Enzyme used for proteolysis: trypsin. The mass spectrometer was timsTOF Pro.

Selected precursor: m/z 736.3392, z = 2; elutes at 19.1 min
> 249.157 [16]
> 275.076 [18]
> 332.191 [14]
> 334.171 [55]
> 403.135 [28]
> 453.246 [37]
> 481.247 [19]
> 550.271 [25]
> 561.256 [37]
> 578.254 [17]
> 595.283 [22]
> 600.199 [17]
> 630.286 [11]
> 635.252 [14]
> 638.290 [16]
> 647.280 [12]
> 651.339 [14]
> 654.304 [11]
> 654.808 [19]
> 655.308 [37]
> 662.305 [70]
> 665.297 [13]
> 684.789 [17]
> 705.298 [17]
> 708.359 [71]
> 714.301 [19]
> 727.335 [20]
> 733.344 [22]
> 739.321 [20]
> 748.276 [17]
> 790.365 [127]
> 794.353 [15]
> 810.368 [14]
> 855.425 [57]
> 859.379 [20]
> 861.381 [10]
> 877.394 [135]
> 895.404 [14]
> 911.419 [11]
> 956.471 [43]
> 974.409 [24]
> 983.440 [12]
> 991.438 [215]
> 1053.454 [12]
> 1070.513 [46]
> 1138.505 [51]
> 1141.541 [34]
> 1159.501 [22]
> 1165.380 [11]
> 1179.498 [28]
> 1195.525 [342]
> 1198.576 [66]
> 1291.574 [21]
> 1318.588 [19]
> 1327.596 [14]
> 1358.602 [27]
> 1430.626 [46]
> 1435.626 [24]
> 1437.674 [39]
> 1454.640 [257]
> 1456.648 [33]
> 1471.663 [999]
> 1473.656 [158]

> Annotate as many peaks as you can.
y3 332.191; y5 561.256; y6 662.305; y7 733.344; y8 790.365; y9 877.394; y10 991.438; y11 1138.505; y12 1195.525; y13^2+ 654.808; b3 334.171; b5 595.283; b8 810.368; b9 911.419; y9-18 859.379; y10-17 974.409; y13-17 1291.574; b5-17 578.254; a2 249.157; precursor-18^2+ 727.335; precursor 1471.663

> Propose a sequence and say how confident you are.
YLGFNSGATNDQGK - 99%